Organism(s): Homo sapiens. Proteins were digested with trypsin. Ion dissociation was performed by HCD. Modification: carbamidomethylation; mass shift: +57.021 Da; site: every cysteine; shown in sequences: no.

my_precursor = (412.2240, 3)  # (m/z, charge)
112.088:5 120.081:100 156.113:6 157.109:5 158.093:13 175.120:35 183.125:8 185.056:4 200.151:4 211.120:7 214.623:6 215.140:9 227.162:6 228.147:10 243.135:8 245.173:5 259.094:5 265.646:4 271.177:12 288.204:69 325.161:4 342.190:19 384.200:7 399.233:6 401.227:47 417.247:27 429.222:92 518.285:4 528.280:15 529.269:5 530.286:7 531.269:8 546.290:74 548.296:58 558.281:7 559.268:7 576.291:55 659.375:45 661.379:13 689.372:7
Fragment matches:
120.081,immonium F
429.222,b4
546.290,y4
288.204,y2
548.296,a5
576.291,b5
401.227,a4
659.375,y5
175.120,y1
417.247,y3
342.190,b3
528.280,y4-H2O
158.093,y1-NH3
661.379,a6
271.177,y2-NH3
228.147,b2
215.140,int LE-CO
531.269,y9-NH3++
243.135,int LE
689.372,b6
559.268,b5-NH3
558.281,b5-H2O
211.120,b2-NH3
399.233,y3-H2O
157.109,y1-H2O
259.094,int EE
112.088,immonium R-NH3
325.161,b3-NH3
200.151,a2
Putative peptide: RANSFLEELR
Probability: 0.99
Lower-ranked matches: -
Modifications: none; Chemical formula: C53H87N17O17; Theoretical neutral mass: 1233.6466 Da; Precursor error: +2.9 ppm; From protein: Vitamin K-dependent protein C (PROC, P04070); Residues: 42-51; Species: Homo sapiens